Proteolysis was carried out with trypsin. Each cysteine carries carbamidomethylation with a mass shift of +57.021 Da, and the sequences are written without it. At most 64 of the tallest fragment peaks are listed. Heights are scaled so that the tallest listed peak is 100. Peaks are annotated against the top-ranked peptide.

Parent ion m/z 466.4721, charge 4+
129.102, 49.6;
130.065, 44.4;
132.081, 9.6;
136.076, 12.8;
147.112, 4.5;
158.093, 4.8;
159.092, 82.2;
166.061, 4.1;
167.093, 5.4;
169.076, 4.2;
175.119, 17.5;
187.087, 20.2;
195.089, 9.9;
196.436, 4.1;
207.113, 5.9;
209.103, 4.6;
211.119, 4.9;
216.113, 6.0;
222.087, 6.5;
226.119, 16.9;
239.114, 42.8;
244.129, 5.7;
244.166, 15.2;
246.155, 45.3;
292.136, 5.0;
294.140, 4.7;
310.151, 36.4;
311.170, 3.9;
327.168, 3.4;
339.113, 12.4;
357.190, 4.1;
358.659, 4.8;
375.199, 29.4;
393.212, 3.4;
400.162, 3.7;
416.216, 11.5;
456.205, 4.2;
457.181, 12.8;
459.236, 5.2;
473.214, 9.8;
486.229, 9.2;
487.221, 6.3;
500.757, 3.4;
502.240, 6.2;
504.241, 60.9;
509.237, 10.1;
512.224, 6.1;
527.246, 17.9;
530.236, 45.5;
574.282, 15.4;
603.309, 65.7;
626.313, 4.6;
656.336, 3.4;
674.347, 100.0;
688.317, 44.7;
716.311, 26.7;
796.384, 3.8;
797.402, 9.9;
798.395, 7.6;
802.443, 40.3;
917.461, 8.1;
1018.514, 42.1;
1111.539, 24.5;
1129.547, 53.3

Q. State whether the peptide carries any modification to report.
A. Negative.

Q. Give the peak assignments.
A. 175.119 -> y1 +R; 246.155 -> y2 +A; 375.199 -> y3 +E; 504.241 -> y4 +E; 603.309 -> y5 +V; 674.347 -> y6 +A; 802.443 -> y7 +K; 917.461 -> y8 +D; 459.236 -> y8++; 1018.514 -> y9 +T; 574.282 -> y10++ +E; 239.114 -> b2 +TH; 310.151 -> b3 +A; 473.214 -> b4 +Y; 530.236 -> b5 +G; 716.311 -> b6 +W; 358.659 -> b6++; 158.093 -> y1-NH3; 357.190 -> y3-H2O; 486.229 -> y4-H2O; 656.336 -> y6-H2O; 393.212 -> y7-NH3++; 500.757 -> y9-H2O++; 1129.547 -> y10-H2O; 512.224 -> b5-H2O; 211.119 -> a2; 502.240 -> a5; 688.317 -> a6; 209.103 -> int(HA); 244.129 -> int(DK); 416.216 -> int(TDKA); 136.076 -> immonium Y; 159.092 -> immonium W

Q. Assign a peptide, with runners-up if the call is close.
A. THAYGWETDKAVEEAR
Match probability: 99%